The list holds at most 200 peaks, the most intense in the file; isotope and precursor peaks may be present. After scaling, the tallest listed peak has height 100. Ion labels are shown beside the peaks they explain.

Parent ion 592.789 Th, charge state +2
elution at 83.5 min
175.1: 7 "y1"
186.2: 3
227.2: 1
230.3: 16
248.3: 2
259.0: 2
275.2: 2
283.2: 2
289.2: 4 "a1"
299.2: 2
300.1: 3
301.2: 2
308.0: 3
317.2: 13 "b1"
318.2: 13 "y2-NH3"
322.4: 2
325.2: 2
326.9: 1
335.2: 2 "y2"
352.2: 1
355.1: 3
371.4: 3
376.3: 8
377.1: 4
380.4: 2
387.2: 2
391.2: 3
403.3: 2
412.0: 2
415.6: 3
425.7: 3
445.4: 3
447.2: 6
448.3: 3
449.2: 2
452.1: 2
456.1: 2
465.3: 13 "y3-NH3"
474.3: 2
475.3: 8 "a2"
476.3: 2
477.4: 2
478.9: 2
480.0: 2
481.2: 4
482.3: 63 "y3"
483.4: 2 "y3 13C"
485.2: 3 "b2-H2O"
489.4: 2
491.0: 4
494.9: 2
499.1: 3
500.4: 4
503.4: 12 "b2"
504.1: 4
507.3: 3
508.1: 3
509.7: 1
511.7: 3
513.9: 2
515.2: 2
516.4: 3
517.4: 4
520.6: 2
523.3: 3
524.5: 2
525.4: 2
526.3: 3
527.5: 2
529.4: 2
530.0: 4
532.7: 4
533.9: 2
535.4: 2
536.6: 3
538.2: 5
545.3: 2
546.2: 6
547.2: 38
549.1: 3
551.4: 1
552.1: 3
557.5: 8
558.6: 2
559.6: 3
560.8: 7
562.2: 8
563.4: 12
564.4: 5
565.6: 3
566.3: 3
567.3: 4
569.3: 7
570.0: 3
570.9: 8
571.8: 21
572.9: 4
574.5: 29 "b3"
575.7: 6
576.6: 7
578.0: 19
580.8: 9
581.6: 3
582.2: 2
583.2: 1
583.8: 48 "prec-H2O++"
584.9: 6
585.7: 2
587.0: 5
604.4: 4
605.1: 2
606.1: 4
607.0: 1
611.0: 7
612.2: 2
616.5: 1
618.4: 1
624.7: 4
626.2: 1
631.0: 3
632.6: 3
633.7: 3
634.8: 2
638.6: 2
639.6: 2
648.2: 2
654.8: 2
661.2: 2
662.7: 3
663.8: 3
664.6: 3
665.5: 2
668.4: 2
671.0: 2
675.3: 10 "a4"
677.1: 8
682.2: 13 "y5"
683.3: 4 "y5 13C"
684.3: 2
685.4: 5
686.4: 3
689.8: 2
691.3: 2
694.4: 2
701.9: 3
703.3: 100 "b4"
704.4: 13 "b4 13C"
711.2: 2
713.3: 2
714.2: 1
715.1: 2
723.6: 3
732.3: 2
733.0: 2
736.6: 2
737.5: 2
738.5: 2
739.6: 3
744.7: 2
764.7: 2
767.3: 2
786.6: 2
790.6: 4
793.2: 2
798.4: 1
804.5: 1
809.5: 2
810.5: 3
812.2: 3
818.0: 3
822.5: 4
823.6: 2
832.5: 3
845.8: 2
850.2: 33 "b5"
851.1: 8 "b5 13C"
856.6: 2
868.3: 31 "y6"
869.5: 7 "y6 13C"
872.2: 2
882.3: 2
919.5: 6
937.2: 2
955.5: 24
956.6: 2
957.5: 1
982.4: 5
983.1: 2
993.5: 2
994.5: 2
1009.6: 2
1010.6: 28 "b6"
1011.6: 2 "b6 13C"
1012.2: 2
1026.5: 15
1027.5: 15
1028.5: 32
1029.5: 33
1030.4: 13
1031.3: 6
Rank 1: (+229.16)-SWAEFC(+57.02)R [very strong]
Elemental formula: C50[13C]4H78N13[15N]O14S; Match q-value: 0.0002; Protein match: High affinity cAMP-specific 3 (PAPYR_314, A0ABQ8UVD9); Organism: Paratrimastix pyriformis

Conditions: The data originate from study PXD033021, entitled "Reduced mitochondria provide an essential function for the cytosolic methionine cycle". The biological material was derived from Paratrimastix pyriformis. The sample: material: cells; tmt channels: differential centrifugation subcellular fractions (LOPIT). Proteins were cut into peptides with trypsin. Instrument and fragmentation method: Orbitrap Fusion, CID. MS2 resolution: low (0.5 m/z tolerance).